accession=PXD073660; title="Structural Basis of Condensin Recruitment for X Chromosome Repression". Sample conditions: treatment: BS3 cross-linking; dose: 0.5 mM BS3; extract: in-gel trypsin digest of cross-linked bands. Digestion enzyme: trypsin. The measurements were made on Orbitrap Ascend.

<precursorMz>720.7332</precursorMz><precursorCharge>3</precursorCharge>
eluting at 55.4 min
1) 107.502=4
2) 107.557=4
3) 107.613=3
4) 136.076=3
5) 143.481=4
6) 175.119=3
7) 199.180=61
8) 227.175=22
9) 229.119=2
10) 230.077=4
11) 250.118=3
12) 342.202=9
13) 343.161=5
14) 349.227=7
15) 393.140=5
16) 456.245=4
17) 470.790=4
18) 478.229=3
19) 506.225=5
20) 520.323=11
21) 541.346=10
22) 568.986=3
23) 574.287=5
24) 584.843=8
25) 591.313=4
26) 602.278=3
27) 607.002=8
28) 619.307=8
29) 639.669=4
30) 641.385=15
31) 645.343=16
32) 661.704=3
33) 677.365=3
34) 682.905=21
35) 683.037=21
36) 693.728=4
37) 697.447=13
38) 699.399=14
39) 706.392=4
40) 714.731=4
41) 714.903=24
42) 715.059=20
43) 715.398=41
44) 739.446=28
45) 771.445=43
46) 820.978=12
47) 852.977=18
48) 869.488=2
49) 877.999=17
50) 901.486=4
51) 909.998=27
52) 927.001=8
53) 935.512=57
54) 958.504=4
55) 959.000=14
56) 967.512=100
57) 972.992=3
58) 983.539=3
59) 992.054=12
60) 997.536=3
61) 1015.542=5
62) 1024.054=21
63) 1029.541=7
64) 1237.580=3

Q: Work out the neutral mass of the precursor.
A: 2159.178 Da, calculated as (m/z − 1.00728) × 3.

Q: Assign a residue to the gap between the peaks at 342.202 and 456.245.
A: Gap: 114.043 | Match: asparagine (N) | Residue mass: 114.043

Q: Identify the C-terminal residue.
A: It is arginine (R).

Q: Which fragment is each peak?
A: 175.12 y1 +R, 541.35 y5, 697.45 y6 +R, 349.23 y6^2+, 470.79 y8^2+ +KD, 520.32 y9^2+ +V, 584.84 y10^2+ +E, 641.39 y11^2+ +L, 714.90 y12^2+ +M[+15.9949], 771.45 y13^2+ +L, 852.98 y14^2+ +Y, 910.00 y15^2+ +N, 607.00 y15^3+, 967.51 y16^2+ +D, 645.34 y16^3+, 1024.05 y17^2+ +L, 683.04 y17^3+, 227.18 b2 +IL, 342.20 b3 +D, 456.25 b4 +N, 619.31 b5 +Y, 682.91 y12-CH4SO^2+, 706.39 y12-NH3^2+, 739.45 y13-CH4SO^2+, 820.98 y14-CH4SO^2+, 878.00 y15-CH4SO^2+, 901.49 y15-NH3^2+, 935.51 y16-CH4SO^2+, 958.50 y16-H2O^2+, 959.00 y16-NH3^2+, 992.05 y17-CH4SO^2+, 1015.54 y17-NH3^2+, 602.28 b5-NH3, 199.18 a2, 591.31 a5, 699.40 parent-CH4SO^3+, 714.73 parent-H2O^3+, 715.06 parent-NH3^3+, 229.12 int LD, 230.08 int DN, 343.16 int LDN, 393.14 int DNY, 506.23 int LDNY, 136.08 imm(Y), 715.40 parent-NH3^3+ isotope

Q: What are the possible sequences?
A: ILDNYLM[+15.9949]LEVKDRPVIGR
Confidence in the match: very high